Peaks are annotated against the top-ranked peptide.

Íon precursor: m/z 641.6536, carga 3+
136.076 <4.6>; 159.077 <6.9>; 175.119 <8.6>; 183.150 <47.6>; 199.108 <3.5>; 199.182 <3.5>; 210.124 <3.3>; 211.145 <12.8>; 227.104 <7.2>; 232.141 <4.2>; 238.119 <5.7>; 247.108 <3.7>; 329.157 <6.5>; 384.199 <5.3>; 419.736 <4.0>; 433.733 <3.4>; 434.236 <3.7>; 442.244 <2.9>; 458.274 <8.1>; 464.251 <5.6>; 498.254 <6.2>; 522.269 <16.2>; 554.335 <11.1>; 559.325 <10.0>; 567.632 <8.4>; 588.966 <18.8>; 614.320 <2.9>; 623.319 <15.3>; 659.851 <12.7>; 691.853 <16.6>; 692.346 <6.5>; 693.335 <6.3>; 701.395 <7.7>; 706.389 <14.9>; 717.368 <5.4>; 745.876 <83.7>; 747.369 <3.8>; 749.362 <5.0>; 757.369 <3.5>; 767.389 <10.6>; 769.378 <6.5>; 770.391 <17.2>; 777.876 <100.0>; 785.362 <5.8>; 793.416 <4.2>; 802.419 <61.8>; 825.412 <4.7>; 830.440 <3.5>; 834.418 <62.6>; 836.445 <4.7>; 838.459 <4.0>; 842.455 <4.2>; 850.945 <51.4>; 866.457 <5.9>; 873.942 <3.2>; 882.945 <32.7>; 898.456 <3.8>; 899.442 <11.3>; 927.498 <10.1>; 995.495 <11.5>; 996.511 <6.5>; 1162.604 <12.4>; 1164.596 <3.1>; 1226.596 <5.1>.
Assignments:
mz,ion
159.08,b(2)
175.12,y(1)
238.12,b(3)-H2O
329.16,internal-GDR
442.24,internal-LGDR
458.27,y(4)-CH4SO
522.27,y(4)
559.33,y(5)-CH4SO
588.97,y(15)+++
623.32,y(5)
659.85,y(11)-CH4SO++
691.85,y(11)++
692.35,b(13)-H2O++
706.39,y(6)-CH4SO
717.37,y(12)-CH4SO++
745.88,y(13)-CH4SO++
749.36,y(12)++
770.39,y(6)
777.88,y(13)++
802.42,y(14)-CH4SO++
825.41,y(14)-H2O++
834.42,y(14)++
850.95,y(15)-CH4SO++
873.94,y(15)-H2O++
882.95,y(15)++
1226.60,y(10)
Candidate peptides:
1) GTPLGDRPMVEFTSM[Oxidation]LR (confidence 99%)
Modifications: oxidation on M15
Mass error: -0.0 ppm
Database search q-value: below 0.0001
Taxon: Gibberella zeae
Residues the ladder does not order: G1-T2, P8-E11, S14-L16

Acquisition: Origin (species): Fusarium graminearum. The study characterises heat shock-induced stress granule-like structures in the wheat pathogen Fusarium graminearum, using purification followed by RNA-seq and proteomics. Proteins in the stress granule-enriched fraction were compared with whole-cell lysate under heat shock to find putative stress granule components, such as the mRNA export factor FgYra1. Stress granule-enriched fraction separated by SDS-PAGE; bands excised and trypsin digested; EASY-nLC-1000 with PepMap C18, 90 min gradient; Q Exactive, positive mode, data-dependent top-10 HCD. The sample: extract: stress granule-enriched fraction. Proteolytic enzyme: trypsin. Instrument used: Q Exactive.